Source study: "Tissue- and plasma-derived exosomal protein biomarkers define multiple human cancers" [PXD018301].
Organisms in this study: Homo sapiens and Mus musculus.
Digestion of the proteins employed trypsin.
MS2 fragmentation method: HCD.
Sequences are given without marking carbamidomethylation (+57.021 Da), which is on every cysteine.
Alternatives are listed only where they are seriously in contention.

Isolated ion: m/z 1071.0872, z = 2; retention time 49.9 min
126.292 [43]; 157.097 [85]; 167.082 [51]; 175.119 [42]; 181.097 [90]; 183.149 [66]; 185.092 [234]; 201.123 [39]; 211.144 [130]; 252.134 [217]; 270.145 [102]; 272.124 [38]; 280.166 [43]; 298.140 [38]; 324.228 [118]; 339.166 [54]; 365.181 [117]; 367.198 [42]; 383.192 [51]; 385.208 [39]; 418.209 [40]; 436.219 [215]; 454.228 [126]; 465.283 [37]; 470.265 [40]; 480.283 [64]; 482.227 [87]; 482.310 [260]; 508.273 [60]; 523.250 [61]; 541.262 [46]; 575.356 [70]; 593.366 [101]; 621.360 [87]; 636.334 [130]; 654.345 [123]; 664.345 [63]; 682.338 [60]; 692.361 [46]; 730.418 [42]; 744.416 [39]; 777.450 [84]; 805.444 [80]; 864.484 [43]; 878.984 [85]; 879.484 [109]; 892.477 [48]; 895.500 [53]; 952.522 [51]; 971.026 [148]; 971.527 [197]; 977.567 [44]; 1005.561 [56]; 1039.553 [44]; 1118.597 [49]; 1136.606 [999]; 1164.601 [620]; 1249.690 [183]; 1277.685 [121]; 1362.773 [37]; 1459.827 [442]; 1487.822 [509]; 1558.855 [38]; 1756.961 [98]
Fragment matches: none made
Sequence: no confident match
Observed mass: 2140.160 Da